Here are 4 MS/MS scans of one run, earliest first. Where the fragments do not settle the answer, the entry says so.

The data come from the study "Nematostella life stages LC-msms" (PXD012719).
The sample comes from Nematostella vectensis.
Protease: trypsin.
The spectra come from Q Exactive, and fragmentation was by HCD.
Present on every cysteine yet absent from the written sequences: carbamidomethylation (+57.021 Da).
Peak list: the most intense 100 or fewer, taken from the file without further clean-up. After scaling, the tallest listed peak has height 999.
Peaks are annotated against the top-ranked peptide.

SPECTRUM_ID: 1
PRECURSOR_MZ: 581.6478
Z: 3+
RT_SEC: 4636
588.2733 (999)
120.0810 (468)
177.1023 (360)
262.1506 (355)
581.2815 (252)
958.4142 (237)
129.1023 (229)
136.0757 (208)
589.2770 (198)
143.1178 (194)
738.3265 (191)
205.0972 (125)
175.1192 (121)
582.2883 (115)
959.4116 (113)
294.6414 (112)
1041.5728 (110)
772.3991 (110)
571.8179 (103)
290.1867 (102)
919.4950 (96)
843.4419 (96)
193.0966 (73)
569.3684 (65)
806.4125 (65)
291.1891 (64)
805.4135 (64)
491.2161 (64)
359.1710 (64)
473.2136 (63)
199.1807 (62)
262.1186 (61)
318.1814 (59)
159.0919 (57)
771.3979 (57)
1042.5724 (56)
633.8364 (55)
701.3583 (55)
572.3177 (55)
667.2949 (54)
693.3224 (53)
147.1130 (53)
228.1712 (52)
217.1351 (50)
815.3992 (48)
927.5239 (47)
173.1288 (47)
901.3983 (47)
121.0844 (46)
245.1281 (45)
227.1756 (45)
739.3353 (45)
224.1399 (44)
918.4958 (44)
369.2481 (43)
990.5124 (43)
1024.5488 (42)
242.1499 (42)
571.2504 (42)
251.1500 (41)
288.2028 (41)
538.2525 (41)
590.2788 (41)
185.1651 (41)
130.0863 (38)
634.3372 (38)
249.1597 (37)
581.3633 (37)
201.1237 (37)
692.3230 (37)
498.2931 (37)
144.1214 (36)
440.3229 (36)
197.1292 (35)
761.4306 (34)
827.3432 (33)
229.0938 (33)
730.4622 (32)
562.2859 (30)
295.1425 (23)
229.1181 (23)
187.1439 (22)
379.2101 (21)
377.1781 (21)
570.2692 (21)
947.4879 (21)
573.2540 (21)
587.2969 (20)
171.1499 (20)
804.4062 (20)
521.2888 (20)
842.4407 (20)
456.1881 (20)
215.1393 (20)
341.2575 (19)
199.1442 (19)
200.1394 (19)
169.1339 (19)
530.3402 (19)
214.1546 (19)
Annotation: none made
Suggested sequence: none found

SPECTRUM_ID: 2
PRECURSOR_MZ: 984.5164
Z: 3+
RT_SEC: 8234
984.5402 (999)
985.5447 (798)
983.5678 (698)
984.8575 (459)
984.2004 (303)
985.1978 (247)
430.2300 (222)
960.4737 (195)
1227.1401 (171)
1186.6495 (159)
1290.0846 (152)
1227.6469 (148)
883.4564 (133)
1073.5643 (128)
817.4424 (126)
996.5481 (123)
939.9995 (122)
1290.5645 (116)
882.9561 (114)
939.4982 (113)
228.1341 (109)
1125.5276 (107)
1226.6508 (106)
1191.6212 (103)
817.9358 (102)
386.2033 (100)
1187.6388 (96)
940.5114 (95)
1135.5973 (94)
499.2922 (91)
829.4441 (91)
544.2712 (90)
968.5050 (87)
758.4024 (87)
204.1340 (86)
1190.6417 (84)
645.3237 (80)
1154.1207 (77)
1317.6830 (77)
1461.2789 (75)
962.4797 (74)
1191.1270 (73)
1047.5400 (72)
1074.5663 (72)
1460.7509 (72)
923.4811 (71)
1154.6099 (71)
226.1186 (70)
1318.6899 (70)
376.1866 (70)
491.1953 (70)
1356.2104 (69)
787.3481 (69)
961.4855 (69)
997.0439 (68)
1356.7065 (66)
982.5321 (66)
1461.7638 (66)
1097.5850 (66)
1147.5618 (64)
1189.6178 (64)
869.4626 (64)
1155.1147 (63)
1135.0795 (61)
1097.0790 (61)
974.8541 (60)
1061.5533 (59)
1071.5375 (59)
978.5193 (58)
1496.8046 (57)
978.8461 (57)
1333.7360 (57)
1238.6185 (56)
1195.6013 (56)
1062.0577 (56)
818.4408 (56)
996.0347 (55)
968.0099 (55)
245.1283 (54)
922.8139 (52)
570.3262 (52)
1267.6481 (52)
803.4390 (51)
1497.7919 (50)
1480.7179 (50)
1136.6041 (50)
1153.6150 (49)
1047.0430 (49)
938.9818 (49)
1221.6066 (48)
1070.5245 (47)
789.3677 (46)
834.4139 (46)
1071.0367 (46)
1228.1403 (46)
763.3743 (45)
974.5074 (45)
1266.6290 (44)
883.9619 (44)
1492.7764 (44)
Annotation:
ion	m/z
y2	204.1340
y4	430.2300
y5	544.2712
y6	645.3237
y7	758.4024
y8	829.4441
y9	960.4737
y10	1073.5643
y11	1186.6495
y12	1317.6830
y19(2+)	1070.5245
y21(2+)	1191.1270
y22(2+)	1226.6508
y25(3+)	922.8139
b4	386.2033
b5	499.2922
b6	570.3262
b14	1496.8046
b15(2+)	817.4424
b16(2+)	882.9561
b17(2+)	939.4982
b18(2+)	996.0347
b19(2+)	1061.5533
b20(2+)	1097.0790
b21(2+)	1153.6150
y17-H2O(2+)	968.5050
precursor-NH3(3+)	978.5193
internal-NI	228.1341
b16(2+) M+1	883.4564
b16(2+) M+2	883.9619
b17(2+) M+1	939.9995
y9 M+1	961.4855
precursor-NH3(3+) M+1	978.8461
b19(2+) M+1	1062.0577
y10 M+1	1074.5663
b20(2+) M+1	1097.5850
b21(2+) M+1	1154.1207
y21(2+) M+1	1191.6212
y12 M+1	1318.6899
Suggested sequence: IASNIALKEGWLAEHMLIMALTNPEGK selected as M+1 (fairly high, 90%)
Bond coverage: 16 of 26

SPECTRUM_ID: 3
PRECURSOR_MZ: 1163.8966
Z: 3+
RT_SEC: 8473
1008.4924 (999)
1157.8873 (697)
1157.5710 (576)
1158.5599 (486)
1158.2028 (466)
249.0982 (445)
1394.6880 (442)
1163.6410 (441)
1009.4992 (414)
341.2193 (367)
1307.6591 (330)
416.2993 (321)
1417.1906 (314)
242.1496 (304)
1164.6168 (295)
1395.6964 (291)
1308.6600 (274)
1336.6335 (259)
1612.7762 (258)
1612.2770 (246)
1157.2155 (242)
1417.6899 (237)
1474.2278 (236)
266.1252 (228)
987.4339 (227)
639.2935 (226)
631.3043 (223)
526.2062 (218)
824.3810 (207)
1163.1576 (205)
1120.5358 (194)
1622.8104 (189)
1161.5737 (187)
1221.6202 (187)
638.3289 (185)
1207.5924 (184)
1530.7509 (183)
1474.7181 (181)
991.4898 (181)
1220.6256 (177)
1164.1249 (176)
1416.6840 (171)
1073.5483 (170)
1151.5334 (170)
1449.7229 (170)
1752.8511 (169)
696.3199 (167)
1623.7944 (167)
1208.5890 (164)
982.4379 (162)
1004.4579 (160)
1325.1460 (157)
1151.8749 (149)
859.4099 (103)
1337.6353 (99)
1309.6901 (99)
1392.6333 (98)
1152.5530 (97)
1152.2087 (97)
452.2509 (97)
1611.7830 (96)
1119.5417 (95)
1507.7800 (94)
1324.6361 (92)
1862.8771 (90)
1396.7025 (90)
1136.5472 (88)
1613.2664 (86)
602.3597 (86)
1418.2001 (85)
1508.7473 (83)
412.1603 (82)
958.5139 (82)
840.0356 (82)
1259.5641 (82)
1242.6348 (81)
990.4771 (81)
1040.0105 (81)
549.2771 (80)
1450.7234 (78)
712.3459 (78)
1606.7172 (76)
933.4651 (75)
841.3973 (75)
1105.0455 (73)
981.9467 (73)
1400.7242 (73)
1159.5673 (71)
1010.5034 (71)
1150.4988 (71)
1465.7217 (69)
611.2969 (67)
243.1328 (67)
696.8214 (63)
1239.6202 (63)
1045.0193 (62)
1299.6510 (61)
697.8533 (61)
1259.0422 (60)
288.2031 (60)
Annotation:
ion	m/z
y2	288.2031
y3	416.2993
y5	602.3597
y8	958.5139
y9	1073.5483
y10	1220.6256
y11	1307.6591
y12	1394.6880
y12(2+)	697.8533
y13	1507.7800
y14	1622.8104
y17(2+)	990.4771
y18(2+)	1040.0105
y21(2+)	1242.6348
y24(2+)	1416.6840
y27(2+)	1611.7830
y28(3+)	1120.5358
b2	266.1252
b7	841.3973
b8	1004.4579
b2-NH3	249.0982
b3-NH3	412.1603
b4-NH3	526.2062
b5-NH3	639.2935
b6-NH3	696.3199
b7-NH3	824.3810
b8-NH3	987.4339
b9-NH3	1150.4988
b11-NH3	1392.6333
b13-NH3	1606.7172
b16-H2O(2+)	981.9467
b16-NH3(2+)	982.4379
precursor-H2O(3+)	1157.2155
precursor-NH3(3+)	1157.5710
internal-LE	243.1328
y10 M+1	1221.6202
y11 M+1	1308.6600
y12 M+1	1395.6964
y12 M+2	1396.7025
y24(2+) M+1	1417.1906
y24(2+) M+2	1417.6899
y24(2+) M+3	1418.2001
y27(2+) M+1	1612.2770
y27(2+) M+2	1612.7762
y27(2+) M+3	1613.2664
Suggested sequence: QHYNLGQYYLEVDLEDLSSFDENLADKLR selected as M+2 (high, 99%)
Bond coverage: 17 of 28

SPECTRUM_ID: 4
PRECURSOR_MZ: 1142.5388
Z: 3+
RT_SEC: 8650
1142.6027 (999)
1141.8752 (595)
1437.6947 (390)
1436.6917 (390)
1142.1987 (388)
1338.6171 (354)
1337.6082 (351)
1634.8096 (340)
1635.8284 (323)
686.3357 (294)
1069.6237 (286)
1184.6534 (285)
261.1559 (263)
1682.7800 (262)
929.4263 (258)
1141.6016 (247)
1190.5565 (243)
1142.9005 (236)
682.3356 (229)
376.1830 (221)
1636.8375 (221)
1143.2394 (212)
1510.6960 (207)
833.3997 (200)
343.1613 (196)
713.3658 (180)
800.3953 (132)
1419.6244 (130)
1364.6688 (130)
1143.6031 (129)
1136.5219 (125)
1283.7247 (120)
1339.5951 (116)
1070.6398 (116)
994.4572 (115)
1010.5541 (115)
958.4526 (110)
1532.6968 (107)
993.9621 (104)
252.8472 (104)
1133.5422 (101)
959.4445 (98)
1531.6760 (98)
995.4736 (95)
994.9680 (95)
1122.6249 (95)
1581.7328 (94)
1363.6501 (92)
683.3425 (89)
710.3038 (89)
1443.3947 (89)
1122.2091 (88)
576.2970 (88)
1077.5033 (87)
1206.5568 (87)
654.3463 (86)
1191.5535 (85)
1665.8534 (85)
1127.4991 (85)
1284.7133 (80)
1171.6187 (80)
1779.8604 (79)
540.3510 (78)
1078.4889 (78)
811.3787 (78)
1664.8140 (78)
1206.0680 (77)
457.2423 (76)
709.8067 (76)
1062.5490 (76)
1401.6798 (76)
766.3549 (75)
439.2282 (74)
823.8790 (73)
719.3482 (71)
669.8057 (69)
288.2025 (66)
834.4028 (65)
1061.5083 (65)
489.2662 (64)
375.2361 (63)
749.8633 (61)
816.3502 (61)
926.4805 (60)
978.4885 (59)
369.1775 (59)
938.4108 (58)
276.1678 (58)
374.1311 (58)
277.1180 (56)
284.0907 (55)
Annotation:
ion	m/z
y2	261.1559
y3	376.1830
y4	489.2662
y5	576.2970
y6	713.3658
y7	800.3953
y8	929.4263
y10	1190.5565
y11	1337.6082
y12	1436.6917
b2	276.1678
b5	682.3356
b6	811.3787
b7	958.4526
b12(2+)	709.8067
b13	1531.6760
b13(2+)	766.3549
b17(2+)	993.9621
b27(2+)	1581.7328
y14-NH3(2+)	823.8790
a5	654.3463
internal-IDN	343.1613
internal-NGSD	374.1311
b5 M+1	683.3425
b12(2+) M+1	710.3038
b17(2+) M+1	994.4572
y10 M+1	1191.5535
y11 M+1	1338.6171
y12 M+1	1437.6947
Suggested sequence: KFCFVEFSNGSDIIDNIVFNFESHSIDNK selected as M+3 (fairly high, 95%)
Bond coverage: 16 of 28